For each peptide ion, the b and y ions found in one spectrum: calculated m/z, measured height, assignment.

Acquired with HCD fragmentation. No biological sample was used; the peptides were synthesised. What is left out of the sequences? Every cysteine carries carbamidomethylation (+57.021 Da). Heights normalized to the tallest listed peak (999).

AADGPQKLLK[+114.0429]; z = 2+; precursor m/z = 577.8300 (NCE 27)
[143.081 180] (b2), [258.108 140] (b3), [261.156 999] (y1), [315.130 80] (b4), [374.240 310] (y2), [420.769 220] (y6^2), [449.279 160] (y7^2), [487.324 80] (y3), [506.793 240] (y8^2), [540.241 40] (b6)
[542.311 70] (y9^2), [615.419 120] (y4), [668.336 80] (b7), [743.477 30] (y5), [781.420 300] (b8), [840.530 280] (y6), [894.504 659] (b9), [897.552 210] (y7), [1012.579 180] (y8)

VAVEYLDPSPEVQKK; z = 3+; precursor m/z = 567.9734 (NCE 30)
[147.113 140] (y1), [171.113 769] (b2), [270.181 120] (b3), [275.208 40] (y2), [364.719 250] (y6^2), [399.224 110] (b4), [403.266 70] (y3), [408.235 40] (y7^2), [456.761 569] (y8^2), [502.335 90] (y4)
[514.275 160] (y9^2), [562.287 110] (b5), [570.817 80] (y10^2), [631.377 70] (y5), [652.348 350] (y11^2), [675.371 50] (b6), [716.870 260] (y12^2), [728.430 639] (y6), [766.404 440] (y13^2), [790.398 120] (b7)
[801.922 150] (y14^2), [815.462 150] (y7), [912.515 999] (y8), [1027.542 350] (y9), [1140.626 90] (y10), [1303.689 40] (y11)

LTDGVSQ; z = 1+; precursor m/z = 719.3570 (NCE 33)
[147.076 220] (y1), [215.139 220] (b2), [234.108 999] (y2), [330.166 200] (b3), [387.187 509] (b4), [486.256 280] (b5), [573.288 100] (b6)

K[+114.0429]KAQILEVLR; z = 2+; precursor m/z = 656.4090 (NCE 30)
[175.119 130] (y1), [288.203 40] (y2), [371.240 300] (b2), [387.271 80] (y3), [442.277 140] (b3), [463.277 30] (b7^2), [512.811 30] (b8^2), [516.314 70] (y4), [535.340 90] (y9^2), [570.336 60] (b4)
[629.398 160] (y5), [683.420 70] (b5), [742.482 170] (y6), [870.541 270] (y7), [925.547 50] (b7), [941.578 999] (y8), [1024.615 50] (b8), [1069.673 130] (y9), [1137.699 40] (b9)

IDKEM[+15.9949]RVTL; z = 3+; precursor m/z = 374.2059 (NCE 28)
[132.102 70] (y1), [229.118 20] (b2), [233.150 100] (y2), [395.200 30] (b6^2), [446.750 230] (y7^2), [486.256 30] (b4), [488.319 40] (y4), [495.258 140] (b8^2), [504.263 999] (y8^2), [633.291 20] (b5)
[635.354 100] (y5), [764.397 260] (y6)

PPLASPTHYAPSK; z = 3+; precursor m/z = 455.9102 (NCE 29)
[147.113 999] (y1), [234.145 240] (y2), [331.198 849] (y3), [351.682 390] (y6^2), [401.216 320] (b8^2), [402.235 410] (y4), [450.732 340] (y8^2), [466.266 320] (b5), [482.748 430] (b9^2), [494.248 330] (y9^2)
[518.267 569] (b10^2), [529.767 380] (y10^2), [565.298 649] (y5), [586.309 390] (y11^2), [610.309 150] (b12^2), [634.835 559] (y12^2), [664.366 490] (b7), [702.357 260] (y6), [801.425 210] (b8), [803.405 150] (y7)
[900.457 330] (y8), [987.489 230] (y9), [1058.526 400] (y10)

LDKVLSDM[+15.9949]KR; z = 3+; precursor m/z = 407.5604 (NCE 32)
[175.119 440] (y1), [225.628 694] (y3^2), [229.118 254] (b2), [283.142 51] (y4^2), [303.214 237] (y2), [326.658 186] (y5^2), [357.213 203] (b3), [383.200 271] (y6^2), [432.734 237] (y7^2), [450.249 237] (y3)
[456.282 542] (b4), [496.781 390] (y8^2), [554.295 474] (y9^2), [565.276 220] (y4), [569.366 85] (b5), [652.308 914] (y5), [656.398 17] (b6), [765.392 999] (y6), [771.425 51] (b7), [864.461 440] (y7)

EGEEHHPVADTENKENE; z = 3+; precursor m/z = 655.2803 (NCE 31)
[148.060 999] (y1), [187.071 418] (b2), [262.103 418] (y2), [408.667 279] (b7^2), [458.201 302] (b8^2), [493.720 302] (b9^2), [519.241 279] (y4), [601.757 279] (b11^2), [623.283 441] (y11^2), [633.284 418] (y5)
[719.274 837] (b6), [760.342 232] (y13^2), [762.326 604] (y6), [787.348 325] (b14^2), [863.374 488] (y7), [978.401 325] (y8), [1049.438 720] (y9), [1245.559 209] (y11)

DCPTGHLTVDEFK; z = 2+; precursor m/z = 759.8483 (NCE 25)
[147.113 79] (y1), [276.065 190] (b2), [294.181 159] (y2), [423.224 95] (y3), [538.251 48] (y4), [622.320 999] (y11^2), [668.246 79] (b6), [702.335 650] (y12^2), [738.367 63] (y6), [851.451 79] (y7)
[981.446 32] (b9), [988.510 32] (y8), [1045.531 143] (y9), [1096.473 95] (b10), [1225.515 159] (b11), [1243.632 285] (y11), [1372.584 63] (b12)